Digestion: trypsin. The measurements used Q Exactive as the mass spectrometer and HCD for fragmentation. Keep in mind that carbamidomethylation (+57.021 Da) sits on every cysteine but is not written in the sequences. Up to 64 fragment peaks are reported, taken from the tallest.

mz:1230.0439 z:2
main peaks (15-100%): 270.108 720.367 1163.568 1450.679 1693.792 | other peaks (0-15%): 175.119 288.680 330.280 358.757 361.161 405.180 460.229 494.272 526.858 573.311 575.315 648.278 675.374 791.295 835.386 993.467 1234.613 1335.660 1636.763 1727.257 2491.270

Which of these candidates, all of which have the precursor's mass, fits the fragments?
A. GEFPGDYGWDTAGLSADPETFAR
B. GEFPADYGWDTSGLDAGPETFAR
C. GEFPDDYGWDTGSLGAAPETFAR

The answer is A. How many b and y ions match? 11 for A, 3 for B and 3 for C.

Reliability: 99%
Peaks accounted for: y1 (175.119) | y4 (494.272) | y6 (720.367) | y7 (835.386) | y9 (993.467) | y11 (1163.568) | y12 (1234.613) | y13 (1335.660) | y14 (1450.679) | y15 (1636.763) | y16 (1693.792) | internal-PGD (270.108)